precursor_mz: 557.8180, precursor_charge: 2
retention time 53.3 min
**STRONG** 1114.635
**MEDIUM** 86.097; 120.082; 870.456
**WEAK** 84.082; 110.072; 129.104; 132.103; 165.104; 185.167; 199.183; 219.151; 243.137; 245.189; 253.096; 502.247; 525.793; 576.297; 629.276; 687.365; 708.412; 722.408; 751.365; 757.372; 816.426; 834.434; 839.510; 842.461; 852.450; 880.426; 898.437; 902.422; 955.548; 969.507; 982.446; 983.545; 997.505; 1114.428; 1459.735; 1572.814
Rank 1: FQDHTKLIL
Confidence: very high
Formula: C52H83N13O14 | Calculated monoisotopic mass: 1113.6182 Da | Intensity explained: 75% | Bonds covered: 5 of 8 | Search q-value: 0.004 | Protein match: Serine/threonine-protein kinase PLK1 (PLK1, P53350) | Taxon: Homo sapiens | Precursor neutral mass: 1113.621 Da | Residues the ladder does not order: F1-Q2, D3-T5
Peak identities: 132.103 is y1 | 245.189 is y2 | 839.510 is y7 | 629.276 is b5 | 757.372 is b6 | 870.456 is b7 | 983.545 is b8 | 852.450 is b7-18 | 842.461 is a7 | 955.548 is a8 | 1114.635 is precursor | 84.082 is K-17 immonium | 86.097 is L/I immonium | 110.072 is H immonium | 120.082 is F immonium

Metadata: Sample species: Homo sapiens. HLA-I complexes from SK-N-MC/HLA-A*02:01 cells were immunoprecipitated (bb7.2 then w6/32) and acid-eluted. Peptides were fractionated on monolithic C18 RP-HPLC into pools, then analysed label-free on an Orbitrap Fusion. Take into account that no protease digestion was applied to these peptides. Acquisition instrument: Orbitrap Fusion.